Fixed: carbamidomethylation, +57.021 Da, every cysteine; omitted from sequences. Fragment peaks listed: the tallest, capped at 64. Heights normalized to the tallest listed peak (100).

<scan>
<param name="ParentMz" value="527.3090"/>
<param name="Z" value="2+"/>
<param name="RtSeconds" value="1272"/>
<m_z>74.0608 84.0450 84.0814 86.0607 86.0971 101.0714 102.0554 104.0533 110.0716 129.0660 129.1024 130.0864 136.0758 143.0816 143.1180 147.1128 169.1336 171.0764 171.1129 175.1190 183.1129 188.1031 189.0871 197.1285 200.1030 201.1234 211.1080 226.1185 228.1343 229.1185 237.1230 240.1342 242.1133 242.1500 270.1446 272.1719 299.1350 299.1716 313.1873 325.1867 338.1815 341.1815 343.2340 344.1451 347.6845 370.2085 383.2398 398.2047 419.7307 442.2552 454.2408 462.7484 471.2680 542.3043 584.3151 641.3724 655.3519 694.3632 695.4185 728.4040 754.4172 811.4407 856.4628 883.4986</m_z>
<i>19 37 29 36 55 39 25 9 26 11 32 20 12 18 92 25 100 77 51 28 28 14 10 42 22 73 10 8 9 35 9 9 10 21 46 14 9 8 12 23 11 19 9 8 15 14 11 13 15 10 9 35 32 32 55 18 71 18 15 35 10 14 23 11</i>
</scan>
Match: AVSTALQHVK
ID confidence: 0.85
Alternative assignments: none of these, 0.15
Modified residues: none
Formula: C46H80N14O14
Calculated monoisotopic mass: 1052.5978 Da
Matched intensity: 31%
Cleavages seen: 4 of 9
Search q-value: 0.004
Interpreted peaks:
y1+	147.1128
y3+	383.2398
y6+	695.4185
y8+	883.4986
y8++	442.2552
b2+	171.1129
y1-H2O+	129.1024
y1-NH3+	130.0864
b3-H2O+	240.1342
b4-H2O+	341.1815
a2+	143.1180
internal ALQ	313.1873
Imm-T	74.0608
Imm-Q-NH3	84.0450
Imm-K-NH3	84.0814
Imm-L/I	86.0971
Imm-Q	101.0714
Imm-H	110.0716

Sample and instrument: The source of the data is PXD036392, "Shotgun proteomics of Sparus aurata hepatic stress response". The sample material stems from Sparus aurata. Experimental condition: material: liver; trial: overcrowding; time: 54 days. Protease: trypsin. Tandem mass spectra were obtained on Q Exactive.